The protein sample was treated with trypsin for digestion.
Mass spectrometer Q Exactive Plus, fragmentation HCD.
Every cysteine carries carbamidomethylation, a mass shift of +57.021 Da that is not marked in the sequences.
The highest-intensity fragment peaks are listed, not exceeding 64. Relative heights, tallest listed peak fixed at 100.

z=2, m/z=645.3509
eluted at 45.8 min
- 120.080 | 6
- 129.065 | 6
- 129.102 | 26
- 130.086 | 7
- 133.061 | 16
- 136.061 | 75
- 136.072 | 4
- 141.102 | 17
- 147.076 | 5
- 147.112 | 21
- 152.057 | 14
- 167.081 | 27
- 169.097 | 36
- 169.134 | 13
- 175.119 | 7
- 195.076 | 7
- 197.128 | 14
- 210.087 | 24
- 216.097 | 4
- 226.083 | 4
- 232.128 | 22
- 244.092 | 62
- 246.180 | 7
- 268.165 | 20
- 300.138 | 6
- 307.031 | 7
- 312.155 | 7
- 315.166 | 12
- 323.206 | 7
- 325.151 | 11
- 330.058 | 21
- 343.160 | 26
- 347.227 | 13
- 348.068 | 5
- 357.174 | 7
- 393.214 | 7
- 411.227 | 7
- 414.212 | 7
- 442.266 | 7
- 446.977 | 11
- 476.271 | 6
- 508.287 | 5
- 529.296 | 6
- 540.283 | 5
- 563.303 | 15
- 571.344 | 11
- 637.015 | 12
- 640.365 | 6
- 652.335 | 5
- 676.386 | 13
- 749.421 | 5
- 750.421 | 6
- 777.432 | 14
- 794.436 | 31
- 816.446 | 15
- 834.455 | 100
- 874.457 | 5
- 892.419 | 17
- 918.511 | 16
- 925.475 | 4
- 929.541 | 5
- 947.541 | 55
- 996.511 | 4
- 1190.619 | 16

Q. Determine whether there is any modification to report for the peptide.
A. Negative.

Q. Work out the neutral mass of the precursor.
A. 1288.687 Da, calculated as (m/z − 1.00728) × 2.

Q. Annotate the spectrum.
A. y1 +K = 147.11, y3 +SL = 347.23, y4 +E = 476.27, b2 +QD = 244.09, b3 +L = 357.17, y1-18 = 129.10, y1-17 = 130.09, y5-18 = 571.34, b2-18 = 226.08, a2 = 216.10

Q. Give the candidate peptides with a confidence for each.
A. QDLSKEIESLK [high, 98%]